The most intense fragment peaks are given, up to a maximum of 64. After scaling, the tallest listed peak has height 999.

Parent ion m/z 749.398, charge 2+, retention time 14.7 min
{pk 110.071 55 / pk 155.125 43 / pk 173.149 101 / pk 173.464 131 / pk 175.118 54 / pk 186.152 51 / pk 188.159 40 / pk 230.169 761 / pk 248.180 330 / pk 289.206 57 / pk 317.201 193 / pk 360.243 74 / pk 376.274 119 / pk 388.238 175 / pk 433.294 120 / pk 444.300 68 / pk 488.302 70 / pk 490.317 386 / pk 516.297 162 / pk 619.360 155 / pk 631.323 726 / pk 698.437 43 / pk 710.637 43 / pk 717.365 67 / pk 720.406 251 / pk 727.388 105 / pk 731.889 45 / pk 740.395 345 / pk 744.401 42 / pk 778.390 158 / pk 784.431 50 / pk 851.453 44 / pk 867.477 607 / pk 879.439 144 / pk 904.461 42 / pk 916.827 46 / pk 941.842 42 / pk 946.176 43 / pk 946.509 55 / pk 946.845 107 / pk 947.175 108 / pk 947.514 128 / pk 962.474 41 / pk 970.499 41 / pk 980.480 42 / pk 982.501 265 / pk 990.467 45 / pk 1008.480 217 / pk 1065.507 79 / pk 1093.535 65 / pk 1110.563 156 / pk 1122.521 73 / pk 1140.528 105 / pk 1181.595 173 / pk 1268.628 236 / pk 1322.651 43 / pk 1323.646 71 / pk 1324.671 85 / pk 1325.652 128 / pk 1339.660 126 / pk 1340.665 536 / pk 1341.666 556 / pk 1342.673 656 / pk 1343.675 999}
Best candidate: [+229.1629]-SAQDFTEGGK[+229.1629] (0.99)
Monoisotopic mass: 1496.7877 Da; Share of listed intensity explained: 50%; Protein: Uncharacterized protein (CTHT_0032730, G0S596); Protein's organism: Chaetomium thermophilum; Neutral mass: 1496.781 Da
Matched peaks:
{pk 110.071 55 unknown / pk 155.125 43 unknown / pk 173.149 101 unknown / pk 173.464 131 unknown / pk 175.118 54 unknown / pk 186.152 51 unknown / pk 188.159 40 unknown / pk 230.169 761 whole tag / pk 248.180 330 unknown / pk 289.206 57 a1 / pk 317.201 193 b1 / pk 360.243 74 a2 / pk 376.274 119 y1 / pk 388.238 175 b2 / pk 433.294 120 y2 / pk 444.300 68 unknown / pk 488.302 70 a3 / pk 490.317 386 y3 / pk 516.297 162 b3 / pk 619.360 155 y4 / pk 631.323 726 b4 / pk 698.437 43 unknown / pk 710.637 43 unknown / pk 717.365 67 unknown / pk 720.406 251 y5 / pk 727.388 105 unknown / pk 731.889 45 unknown / pk 740.395 345 prec-H2O++ / pk 744.401 42 unknown / pk 778.390 158 b5 / pk 784.431 50 unknown / pk 851.453 44 unknown / pk 867.477 607 y6 / pk 879.439 144 b6 / pk 904.461 42 unknown / pk 916.827 46 unknown / pk 941.842 42 unknown / pk 946.176 43 unknown / pk 946.509 55 unknown / pk 946.845 107 unknown / pk 947.175 108 unknown / pk 947.514 128 unknown / pk 962.474 41 unknown / pk 970.499 41 unknown / pk 980.480 42 a7 / pk 982.501 265 y7 / pk 990.467 45 b7-H2O / pk 1008.480 217 b7 / pk 1065.507 79 b8 / pk 1093.535 65 y8-NH3 / pk 1110.563 156 y8 / pk 1122.521 73 b9 / pk 1140.528 105 unknown / pk 1181.595 173 y9 / pk 1268.628 236 unknown / pk 1322.651 43 unknown / pk 1323.646 71 unknown / pk 1324.671 85 unknown / pk 1325.652 128 unknown / pk 1339.660 126 unknown / pk 1340.665 536 unknown / pk 1341.666 556 unknown / pk 1342.673 656 unknown / pk 1343.675 999 unknown}

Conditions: Derived from Thermochaetoides thermophila. Digestion: trypsin. Fragmentation: HCD; instrument: Q Exactive Plus.